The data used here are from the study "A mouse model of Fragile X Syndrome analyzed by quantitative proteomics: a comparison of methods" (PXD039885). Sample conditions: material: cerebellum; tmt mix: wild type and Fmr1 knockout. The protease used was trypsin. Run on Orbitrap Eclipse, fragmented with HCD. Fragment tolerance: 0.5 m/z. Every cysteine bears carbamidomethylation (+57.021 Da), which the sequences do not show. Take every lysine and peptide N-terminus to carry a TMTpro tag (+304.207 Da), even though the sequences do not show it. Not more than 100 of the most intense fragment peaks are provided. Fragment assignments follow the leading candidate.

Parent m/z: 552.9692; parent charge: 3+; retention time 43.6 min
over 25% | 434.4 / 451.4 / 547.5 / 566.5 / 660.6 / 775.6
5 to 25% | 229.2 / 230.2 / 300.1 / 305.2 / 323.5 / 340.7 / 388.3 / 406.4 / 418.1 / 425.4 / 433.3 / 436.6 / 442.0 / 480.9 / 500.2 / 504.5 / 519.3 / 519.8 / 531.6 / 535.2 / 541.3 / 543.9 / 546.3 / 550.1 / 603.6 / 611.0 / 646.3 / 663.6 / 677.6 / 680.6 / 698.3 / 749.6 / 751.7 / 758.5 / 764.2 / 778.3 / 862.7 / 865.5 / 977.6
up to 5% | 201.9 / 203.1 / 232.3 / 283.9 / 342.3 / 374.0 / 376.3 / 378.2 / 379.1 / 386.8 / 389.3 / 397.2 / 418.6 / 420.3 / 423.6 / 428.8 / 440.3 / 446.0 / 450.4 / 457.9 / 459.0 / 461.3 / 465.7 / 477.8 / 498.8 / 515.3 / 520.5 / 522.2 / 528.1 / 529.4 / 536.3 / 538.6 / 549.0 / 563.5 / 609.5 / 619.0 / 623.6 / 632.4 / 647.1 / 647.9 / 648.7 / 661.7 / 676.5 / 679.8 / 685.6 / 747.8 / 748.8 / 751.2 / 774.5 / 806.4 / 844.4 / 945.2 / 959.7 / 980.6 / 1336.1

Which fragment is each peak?
m/z 451.4: y1
m/z 566.5: y2
m/z 680.6: y3
m/z 442.0: y5²⁺
m/z 434.4: b1
m/z 547.5: b2
m/z 660.6: b3
m/z 775.6: b4
m/z 388.3: b4²⁺
m/z 862.7: b5
m/z 977.6: b6
m/z 546.3: b7²⁺
m/z 663.6: y3-NH3
m/z 661.7: b3 isotope

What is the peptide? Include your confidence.
ELLDSDNDK (confidence 99%)

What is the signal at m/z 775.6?
The annotation at m/z 775.6 is b4, which stands for the first 4 residues (ELLD), charge 1+.

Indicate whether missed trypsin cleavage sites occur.
No, none.